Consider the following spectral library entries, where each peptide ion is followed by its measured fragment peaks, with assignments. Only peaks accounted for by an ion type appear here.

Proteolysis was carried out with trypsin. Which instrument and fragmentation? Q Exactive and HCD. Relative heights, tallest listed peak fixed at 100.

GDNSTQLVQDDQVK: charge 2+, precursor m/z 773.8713
101.071 / 9.2 [imm(Q)]
129.102 / 4.2 [y1-H2O]
130.086 / 7.1 [y1-NH3]
147.113 / 18.3 [y1]
173.055 / 7.8 [b2]
202.081 / 9.4 [internal NS]
230.113 / 9.6 [internal TQ]
244.093 / 3.3 [internal QD]
246.180 / 8.7 [y2]
269.087 / 3.5 [b3-H2O]
287.099 / 13.5 [b3]
343.199 / 3.0 [internal TQL]
356.118 / 10.1 [b4-H2O]
356.227 / 3.2 [y3-H2O]
357.214 / 3.8 [y3-NH3]
374.131 / 14.5 [b4]
374.241 / 8.2 [y3]
457.170 / 13.1 [b5-H2O]
475.173 / 6.3 [b5]
489.268 / 18.2 [y4]
585.225 / 8.9 [b6-H2O]
604.296 / 29.3 [y5]
698.310 / 7.1 [b7-H2O]
699.302 / 11.5 [b7-NH3]
714.339 / 10.3 [y6-H2O]
715.327 / 26.1 [y6-NH3]
732.353 / 74.9 [y6]
798.373 / 4.0 [b8-NH3]
815.395 / 3.0 [b8]
831.421 / 100.0 [y7]
944.506 / 78.1 [y8]
1054.549 / 3.5 [y9-H2O]
1055.539 / 25.8 [y9-NH3]
1072.563 / 38.9 [y9]
1173.617 / 30.2 [y10]
Probability: 99%